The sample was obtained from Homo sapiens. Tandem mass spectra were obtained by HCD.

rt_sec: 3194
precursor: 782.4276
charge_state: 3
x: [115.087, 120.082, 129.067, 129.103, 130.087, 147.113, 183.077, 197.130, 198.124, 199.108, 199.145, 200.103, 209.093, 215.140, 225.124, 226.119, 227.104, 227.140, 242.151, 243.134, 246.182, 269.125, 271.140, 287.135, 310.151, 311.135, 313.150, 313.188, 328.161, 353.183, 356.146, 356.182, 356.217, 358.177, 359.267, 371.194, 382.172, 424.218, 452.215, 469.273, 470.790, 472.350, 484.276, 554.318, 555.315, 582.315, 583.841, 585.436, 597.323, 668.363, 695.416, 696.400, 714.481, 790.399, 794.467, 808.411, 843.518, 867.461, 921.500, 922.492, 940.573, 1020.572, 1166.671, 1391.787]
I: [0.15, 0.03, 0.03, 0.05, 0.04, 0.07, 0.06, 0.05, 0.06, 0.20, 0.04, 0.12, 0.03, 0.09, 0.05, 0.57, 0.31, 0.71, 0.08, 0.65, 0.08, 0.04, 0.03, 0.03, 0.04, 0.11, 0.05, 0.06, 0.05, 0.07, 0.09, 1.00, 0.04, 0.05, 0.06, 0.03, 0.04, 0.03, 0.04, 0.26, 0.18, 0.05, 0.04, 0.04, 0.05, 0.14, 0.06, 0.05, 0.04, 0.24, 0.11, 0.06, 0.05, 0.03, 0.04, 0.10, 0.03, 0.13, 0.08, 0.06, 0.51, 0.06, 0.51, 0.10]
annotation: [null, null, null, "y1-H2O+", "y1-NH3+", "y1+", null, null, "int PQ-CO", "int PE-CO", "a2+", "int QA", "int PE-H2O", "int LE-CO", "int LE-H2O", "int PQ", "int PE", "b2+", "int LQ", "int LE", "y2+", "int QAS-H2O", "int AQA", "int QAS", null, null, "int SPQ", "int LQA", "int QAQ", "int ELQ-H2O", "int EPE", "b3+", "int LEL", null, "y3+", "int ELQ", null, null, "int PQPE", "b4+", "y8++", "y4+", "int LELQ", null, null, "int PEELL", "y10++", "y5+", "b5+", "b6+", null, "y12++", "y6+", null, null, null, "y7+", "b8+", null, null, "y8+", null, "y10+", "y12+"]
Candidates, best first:
#1 [+42.0106]-ALELQAQASPQPEPEELLIVK (almost certain)
Modified residues: acetylation on the N-terminus; Chemical formula: C105H173N25O35; Calculated mass: 2344.2526 Da; Error: +3.6 ppm; Intensity explained: 86%; Bond coverage: 16 of 20; Source protein: Zinc finger and SCAN domain-containing protein 20 (ZSCAN20, P17040); Protein's organism: Homo sapiens